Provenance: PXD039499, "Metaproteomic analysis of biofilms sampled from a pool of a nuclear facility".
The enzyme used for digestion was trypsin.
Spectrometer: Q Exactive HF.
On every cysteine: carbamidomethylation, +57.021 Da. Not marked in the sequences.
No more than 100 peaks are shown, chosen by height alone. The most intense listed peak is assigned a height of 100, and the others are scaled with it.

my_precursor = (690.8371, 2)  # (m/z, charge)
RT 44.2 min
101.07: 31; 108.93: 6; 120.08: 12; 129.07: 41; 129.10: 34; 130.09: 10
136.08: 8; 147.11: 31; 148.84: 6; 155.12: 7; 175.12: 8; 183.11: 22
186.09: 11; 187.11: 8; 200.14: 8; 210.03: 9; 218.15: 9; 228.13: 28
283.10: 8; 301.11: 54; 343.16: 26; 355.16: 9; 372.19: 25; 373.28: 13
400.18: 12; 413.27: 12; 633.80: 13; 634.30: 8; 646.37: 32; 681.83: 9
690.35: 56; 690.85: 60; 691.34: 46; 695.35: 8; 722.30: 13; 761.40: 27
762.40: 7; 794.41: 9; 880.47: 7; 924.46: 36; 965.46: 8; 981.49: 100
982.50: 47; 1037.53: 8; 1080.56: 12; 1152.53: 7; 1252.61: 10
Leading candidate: GAGDVGYDTGDLLK
Probability correct: 0.99
Modifications: none
Formula: C59H93N15O23
Monoisotopic mass: 1379.6569 Da
Explained intensity: 60%
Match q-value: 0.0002
Residues whose order the peaks leave open: G1-A2, T9-D11
Explained peaks: 101.07 a2, 129.07 b2, 129.10 y1-H2O, 130.09 y1-NH3, 136.08 Imm-Y, 147.11 y1, 186.09 b3, 283.10 b4-H2O, 301.11 b4, 343.16 int AGDV, 372.19 a5, 373.28 y3, 400.18 b5, 646.37 y6, 681.83 prec-H2O++, 761.40 y7, 762.40 y7 isotope, 924.46 y8, 981.49 y9, 982.50 y9 isotope, 1080.56 y10, 1252.61 y12